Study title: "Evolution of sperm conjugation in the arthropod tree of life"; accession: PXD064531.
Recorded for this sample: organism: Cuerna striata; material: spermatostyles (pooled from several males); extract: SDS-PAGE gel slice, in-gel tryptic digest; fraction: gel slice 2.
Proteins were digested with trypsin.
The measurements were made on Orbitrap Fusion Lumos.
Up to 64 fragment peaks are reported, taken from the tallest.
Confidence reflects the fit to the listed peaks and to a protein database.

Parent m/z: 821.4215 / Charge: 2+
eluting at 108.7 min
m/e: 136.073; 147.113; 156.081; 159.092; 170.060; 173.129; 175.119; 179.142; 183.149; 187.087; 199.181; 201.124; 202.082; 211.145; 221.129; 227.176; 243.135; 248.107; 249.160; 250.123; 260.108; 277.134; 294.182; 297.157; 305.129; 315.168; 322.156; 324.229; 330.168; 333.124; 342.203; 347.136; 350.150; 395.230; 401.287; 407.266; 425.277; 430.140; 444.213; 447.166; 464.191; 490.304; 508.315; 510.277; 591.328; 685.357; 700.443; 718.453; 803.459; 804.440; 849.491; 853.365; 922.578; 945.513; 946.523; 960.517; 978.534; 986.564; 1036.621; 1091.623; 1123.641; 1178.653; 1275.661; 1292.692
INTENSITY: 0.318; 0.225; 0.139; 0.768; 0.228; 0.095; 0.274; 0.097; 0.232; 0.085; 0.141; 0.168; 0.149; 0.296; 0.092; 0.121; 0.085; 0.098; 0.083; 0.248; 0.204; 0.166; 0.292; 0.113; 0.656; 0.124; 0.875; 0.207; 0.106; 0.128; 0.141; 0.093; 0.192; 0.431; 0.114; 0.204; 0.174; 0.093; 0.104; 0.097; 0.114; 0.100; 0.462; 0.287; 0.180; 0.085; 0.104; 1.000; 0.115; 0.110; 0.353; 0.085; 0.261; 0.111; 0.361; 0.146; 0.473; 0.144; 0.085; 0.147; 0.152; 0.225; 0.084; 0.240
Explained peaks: -
Sequences that fit: no confident match